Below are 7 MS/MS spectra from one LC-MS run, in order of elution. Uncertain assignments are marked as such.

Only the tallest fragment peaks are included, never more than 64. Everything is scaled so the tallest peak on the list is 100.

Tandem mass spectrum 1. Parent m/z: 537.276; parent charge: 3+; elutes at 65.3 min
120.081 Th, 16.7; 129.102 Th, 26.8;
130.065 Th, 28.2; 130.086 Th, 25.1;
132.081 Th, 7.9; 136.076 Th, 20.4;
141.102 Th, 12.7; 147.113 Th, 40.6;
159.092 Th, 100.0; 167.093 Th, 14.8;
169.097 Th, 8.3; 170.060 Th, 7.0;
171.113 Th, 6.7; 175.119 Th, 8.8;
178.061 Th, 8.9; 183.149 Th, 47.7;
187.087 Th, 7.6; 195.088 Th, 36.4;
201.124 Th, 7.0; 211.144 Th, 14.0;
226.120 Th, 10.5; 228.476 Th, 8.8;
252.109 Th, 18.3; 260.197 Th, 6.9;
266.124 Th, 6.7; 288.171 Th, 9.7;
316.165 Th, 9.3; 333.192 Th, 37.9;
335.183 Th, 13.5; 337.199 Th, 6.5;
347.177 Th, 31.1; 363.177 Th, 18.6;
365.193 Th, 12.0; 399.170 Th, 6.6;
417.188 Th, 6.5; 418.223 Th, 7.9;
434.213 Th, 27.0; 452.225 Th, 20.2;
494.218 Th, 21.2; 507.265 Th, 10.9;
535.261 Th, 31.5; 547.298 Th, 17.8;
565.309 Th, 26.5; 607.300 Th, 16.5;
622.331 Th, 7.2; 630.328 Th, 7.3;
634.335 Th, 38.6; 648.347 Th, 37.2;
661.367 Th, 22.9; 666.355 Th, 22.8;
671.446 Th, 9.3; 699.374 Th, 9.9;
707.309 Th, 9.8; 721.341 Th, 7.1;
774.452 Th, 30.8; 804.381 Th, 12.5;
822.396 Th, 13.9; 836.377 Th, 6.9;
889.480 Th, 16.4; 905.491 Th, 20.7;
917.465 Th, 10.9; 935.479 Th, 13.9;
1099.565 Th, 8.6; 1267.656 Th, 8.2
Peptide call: YRNTWDCGLQILK (confidence 0.99)
Modifications: none; Calculated mass: 1608.8082 Da; Matched intensity: 32%; Taxon: Homo sapiens; Measured neutral mass: 1608.806 Da; Residues the ladder does not order: Y1-N3, G8-I11
Assigned peaks:
159.092  immonium W
147.113  y1
535.261  b4
774.452  y7
434.213  b3
129.102  y1-H2O
130.086  y1-NH3
136.076  immonium Y
889.480  y8
507.265  a4
671.446  y6
721.341  b5
260.197  y2
836.377  b6
417.188  b3-NH3
Probably mixed in: GHGLSITPLPAGHMIGGTIWK (4+), giving b2 195.088, b3 252.109, y2 333.192, b4 365.193, b5 452.225, b6 565.309, y6 661.367, b7 666.355, y8 905.491, y10 1099.565, y12 1267.656

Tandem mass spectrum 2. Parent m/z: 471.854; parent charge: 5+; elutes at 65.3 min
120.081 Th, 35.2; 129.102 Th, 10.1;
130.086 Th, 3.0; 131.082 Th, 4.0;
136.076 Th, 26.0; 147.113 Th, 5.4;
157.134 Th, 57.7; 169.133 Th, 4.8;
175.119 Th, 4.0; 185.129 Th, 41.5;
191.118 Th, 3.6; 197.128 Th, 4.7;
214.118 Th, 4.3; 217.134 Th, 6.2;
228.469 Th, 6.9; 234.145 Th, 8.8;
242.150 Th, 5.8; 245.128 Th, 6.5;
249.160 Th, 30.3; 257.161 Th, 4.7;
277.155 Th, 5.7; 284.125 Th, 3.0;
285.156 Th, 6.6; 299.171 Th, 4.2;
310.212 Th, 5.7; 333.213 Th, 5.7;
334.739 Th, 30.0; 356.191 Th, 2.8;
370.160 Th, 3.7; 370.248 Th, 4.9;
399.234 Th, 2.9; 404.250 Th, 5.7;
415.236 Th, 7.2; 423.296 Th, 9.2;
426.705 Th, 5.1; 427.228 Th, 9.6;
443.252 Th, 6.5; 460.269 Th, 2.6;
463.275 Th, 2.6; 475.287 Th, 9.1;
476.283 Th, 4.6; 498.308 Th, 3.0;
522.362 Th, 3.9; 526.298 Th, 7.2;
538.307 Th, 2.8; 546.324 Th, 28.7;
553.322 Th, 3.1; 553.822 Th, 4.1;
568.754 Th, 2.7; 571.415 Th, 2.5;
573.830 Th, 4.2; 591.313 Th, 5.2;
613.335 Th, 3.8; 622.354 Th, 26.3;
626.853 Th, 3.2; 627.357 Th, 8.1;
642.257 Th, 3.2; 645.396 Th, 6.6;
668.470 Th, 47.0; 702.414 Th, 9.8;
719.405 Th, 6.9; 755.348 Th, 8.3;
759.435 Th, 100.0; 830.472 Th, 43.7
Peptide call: FNGHDALPFIPADKLKDLTSR (confidence 0.99)
Modifications: none; Calculated mass: 2354.2383 Da; Matched intensity: 16%; Taxon: Homo sapiens; Measured neutral mass: 2354.234 Da; Residues the ladder does not order: F1-A6, F9-I10, D13-L15, L18-S20
Assigned peaks:
120.081  immonium F
622.354  y11 2+
755.348  b7
415.236  y11 3+
719.405  y6
245.128  y2-NH3
591.313  y5
426.705  b8 2+
476.283  y4
573.830  y10 2+
175.119  y1
642.257  b6
538.307  y9 2+

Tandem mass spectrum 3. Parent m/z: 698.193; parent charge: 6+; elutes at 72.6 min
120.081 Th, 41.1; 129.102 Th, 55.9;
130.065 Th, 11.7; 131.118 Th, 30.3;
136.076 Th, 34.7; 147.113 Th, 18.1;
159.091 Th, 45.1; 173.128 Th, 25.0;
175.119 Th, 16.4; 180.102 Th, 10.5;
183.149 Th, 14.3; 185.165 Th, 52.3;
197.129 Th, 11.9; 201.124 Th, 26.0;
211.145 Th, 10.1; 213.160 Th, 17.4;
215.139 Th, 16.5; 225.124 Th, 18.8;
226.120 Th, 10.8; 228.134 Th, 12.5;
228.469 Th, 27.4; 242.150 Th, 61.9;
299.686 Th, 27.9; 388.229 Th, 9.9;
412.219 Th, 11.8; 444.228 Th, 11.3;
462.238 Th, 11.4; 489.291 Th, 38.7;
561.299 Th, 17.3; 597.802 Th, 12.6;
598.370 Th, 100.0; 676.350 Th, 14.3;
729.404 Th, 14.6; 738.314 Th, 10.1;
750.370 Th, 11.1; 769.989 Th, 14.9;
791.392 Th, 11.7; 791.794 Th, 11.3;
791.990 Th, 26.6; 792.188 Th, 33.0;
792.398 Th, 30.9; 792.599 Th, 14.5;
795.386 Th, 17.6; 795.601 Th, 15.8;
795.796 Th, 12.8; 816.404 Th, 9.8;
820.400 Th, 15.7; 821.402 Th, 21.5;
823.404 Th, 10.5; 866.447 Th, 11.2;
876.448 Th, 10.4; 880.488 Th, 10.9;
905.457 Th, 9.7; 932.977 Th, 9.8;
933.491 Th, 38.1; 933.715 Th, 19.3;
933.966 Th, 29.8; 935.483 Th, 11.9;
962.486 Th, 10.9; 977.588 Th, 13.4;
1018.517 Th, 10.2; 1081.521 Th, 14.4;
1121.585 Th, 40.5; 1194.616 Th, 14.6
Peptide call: LQWPGKEPQVTFPIKEPSCSSLWTSHVPASHMPLAAAR (confidence 0.60); another sequence or form (confidence 0.40)
Measured neutral mass: 4183.114 Da
Assigned peaks:
598.370  y6
242.150  b2
159.091  immonium W
120.081  immonium F
1121.585  y11
299.686  y6 2+
225.124  b2-NH3
561.299  y11 2+
175.119  y1
729.404  y7
935.483  y9-H2O
412.219  int(PGKE)
866.447  y16 2+
388.229  y4

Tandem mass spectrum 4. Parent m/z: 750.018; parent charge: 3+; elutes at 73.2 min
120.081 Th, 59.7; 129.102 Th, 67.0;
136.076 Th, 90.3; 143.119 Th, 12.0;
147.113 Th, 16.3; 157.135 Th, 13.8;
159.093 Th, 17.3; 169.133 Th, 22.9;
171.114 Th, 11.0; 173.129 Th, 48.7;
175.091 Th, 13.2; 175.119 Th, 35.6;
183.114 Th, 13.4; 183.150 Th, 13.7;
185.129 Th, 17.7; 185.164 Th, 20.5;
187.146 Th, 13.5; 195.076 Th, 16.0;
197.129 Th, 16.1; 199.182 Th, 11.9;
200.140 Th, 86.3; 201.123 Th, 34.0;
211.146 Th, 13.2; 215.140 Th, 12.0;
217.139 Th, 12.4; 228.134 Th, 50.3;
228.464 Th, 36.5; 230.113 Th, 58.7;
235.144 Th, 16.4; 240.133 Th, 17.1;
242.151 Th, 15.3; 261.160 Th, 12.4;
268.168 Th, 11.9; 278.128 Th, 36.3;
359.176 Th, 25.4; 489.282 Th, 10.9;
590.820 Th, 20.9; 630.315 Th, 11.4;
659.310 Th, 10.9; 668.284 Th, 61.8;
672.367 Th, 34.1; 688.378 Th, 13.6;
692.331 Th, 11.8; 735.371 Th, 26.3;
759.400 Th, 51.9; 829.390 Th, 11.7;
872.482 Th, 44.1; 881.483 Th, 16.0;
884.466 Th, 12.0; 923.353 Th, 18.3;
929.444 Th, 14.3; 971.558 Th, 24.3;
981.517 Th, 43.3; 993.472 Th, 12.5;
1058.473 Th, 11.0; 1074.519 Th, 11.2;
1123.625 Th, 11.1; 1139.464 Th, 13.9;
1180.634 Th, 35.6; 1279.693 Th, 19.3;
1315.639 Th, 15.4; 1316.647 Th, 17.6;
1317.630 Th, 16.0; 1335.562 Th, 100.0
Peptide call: NLMAEALGIPVTDHTYEDCR (confidence 0.90)
Modifications: none; Calculated mass: 2247.0300 Da; Matched intensity: 31%; Taxon: Homo sapiens; Measured neutral mass: 2247.032 Da; Residues the ladder does not order: N1-L2, A4-I9, P10-D18
Assigned peaks:
1335.562  y11
136.076  immonium Y
200.140  a2
668.284  y11 2+
228.134  b2
278.128  y2
175.119  y1
359.176  b3
242.151  int(ALG)
268.168  int(GIP)
Probably mixed in: LLSRPQDALEGVVLSPSLEAR (3+), giving y6 672.367, y7 759.400, y8 872.482, b8 881.483, y9 971.558, b11 1180.634, b12 1279.693

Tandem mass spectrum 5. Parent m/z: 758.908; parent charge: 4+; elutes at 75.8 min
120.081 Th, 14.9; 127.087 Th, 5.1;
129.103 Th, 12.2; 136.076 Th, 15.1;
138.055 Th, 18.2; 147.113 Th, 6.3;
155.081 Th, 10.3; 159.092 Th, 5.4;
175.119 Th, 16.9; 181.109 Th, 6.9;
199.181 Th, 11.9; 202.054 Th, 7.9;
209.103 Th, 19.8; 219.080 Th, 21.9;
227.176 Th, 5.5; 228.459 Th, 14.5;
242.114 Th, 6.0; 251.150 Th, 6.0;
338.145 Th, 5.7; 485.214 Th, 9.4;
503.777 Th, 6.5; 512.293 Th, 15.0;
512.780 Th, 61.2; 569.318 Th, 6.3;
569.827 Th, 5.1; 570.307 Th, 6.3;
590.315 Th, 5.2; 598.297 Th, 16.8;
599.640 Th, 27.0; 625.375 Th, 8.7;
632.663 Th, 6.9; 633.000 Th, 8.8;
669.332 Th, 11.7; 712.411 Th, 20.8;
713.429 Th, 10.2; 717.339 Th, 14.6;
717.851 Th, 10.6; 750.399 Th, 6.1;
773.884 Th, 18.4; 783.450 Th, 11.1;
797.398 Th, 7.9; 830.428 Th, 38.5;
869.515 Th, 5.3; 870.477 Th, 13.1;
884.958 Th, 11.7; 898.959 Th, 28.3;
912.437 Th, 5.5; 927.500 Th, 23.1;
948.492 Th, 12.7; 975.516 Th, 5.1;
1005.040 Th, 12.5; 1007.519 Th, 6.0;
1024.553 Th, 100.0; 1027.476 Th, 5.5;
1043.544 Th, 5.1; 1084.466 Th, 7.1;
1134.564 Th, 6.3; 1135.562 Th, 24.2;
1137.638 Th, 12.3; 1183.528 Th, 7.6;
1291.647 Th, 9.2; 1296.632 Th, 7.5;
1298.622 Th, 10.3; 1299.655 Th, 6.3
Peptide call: IIFFLVCSTLTHVAFSGIFNKRDFTR (confidence 0.60); another sequence or form (confidence 0.40)
Measured neutral mass: 3031.603 Da
Assigned peaks:
1024.553  b9
175.119  y1
120.081  immonium F
948.492  y16 2+
1005.040  y17 2+
1137.638  b10
199.181  a2
633.000  y16 3+ iso1
632.663  y16 3+
227.176  b2
590.315  y9-NH3 2+
975.516  b18 2+

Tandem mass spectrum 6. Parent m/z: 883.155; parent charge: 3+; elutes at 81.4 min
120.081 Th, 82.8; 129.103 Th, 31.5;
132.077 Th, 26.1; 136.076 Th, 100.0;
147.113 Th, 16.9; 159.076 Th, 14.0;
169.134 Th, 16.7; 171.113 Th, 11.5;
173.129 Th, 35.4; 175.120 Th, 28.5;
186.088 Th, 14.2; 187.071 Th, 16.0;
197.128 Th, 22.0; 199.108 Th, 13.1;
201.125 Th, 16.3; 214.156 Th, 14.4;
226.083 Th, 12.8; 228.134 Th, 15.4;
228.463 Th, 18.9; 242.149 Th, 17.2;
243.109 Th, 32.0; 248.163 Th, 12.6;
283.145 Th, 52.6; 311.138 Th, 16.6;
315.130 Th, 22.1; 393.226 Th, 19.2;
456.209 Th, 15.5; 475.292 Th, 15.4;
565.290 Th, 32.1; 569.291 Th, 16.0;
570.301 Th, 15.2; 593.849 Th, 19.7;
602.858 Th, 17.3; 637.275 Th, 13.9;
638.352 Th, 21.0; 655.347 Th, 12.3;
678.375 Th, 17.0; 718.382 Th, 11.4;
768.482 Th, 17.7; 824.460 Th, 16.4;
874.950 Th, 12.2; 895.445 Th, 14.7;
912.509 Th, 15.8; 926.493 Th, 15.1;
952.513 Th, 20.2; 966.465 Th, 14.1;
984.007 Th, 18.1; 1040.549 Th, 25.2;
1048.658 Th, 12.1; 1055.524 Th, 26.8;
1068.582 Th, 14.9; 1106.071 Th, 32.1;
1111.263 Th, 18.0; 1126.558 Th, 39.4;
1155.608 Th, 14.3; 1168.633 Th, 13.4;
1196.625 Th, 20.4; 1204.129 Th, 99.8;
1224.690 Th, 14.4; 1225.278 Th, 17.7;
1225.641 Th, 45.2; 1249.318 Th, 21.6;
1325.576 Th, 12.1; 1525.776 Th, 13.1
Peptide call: SIPTLISRLPAVSSVACGASVGYAVTK (confidence 0.90)
Modifications: none; Calculated mass: 2646.4415 Da; Matched intensity: 28%; Taxon: Homo sapiens; Measured neutral mass: 2646.443 Da; Residues the ladder does not order: S1-I2, P3-L5, I6-S14, G18-A19, S20-V21, G22-V25
Assigned peaks:
136.076  immonium Y
1225.641  y13
1126.558  y12
173.129  a2
129.103  y1-H2O
1055.524  y11
638.352  y6
952.513  y10
147.113  y1
824.460  y8
201.125  b2
912.509  b19 2+
1068.582  y22 2+
248.163  y2

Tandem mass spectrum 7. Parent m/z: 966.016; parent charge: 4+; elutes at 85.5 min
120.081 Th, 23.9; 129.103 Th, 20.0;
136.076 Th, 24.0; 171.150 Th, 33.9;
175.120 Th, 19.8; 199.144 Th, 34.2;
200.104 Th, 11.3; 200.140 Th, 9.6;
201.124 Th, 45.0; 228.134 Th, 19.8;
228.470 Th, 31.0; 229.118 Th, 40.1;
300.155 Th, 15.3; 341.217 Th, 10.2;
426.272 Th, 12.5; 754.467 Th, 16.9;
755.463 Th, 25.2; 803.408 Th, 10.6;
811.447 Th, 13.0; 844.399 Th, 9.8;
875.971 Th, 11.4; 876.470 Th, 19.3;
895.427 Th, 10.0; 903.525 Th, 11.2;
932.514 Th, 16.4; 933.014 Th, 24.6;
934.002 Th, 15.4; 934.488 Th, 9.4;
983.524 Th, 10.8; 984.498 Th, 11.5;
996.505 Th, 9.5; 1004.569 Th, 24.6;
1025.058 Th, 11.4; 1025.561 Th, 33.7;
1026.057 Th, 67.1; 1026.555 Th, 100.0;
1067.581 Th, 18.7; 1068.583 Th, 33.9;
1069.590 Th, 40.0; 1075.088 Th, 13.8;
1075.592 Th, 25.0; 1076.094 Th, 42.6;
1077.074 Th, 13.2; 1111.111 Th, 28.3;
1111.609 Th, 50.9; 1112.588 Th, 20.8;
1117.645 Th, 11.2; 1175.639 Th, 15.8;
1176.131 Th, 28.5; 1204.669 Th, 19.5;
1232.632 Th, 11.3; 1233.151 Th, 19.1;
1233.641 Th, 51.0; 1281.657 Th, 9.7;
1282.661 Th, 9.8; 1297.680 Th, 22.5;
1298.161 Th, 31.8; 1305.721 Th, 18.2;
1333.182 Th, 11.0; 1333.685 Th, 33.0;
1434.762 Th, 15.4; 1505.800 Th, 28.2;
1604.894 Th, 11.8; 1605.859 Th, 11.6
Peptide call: VVLNILQDSNRTTEGITSDSLVAETSITSVEELAKK (confidence 0.90)
Modifications: none; Calculated mass: 3860.0266 Da; Matched intensity: 22%; Taxon: Homo sapiens; Measured neutral mass: 3860.035 Da; Residues the ladder does not order: L3-N4, I5-G15, I16-L21, S29-K36
Assigned peaks:
1111.609  y21 2+ iso1
199.144  b2
171.150  a2
1111.111  y21 2+
1505.800  y14
1004.569  y9
129.103  y1-H2O
1204.669  y11
1305.721  y12
1434.762  y13
426.272  b4
1604.894  y15
1117.645  y10
903.525  y8

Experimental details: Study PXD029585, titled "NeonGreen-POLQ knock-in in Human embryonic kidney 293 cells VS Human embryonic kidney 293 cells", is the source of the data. Sample origin: Homo sapiens. Sample conditions: strain: HEK-293T; material: nuclear extract; extract: mNeonGreen-Trap immunoprecipitation. Digestion of the proteins employed trypsin. Measured on Orbitrap Exploris 480 (HCD).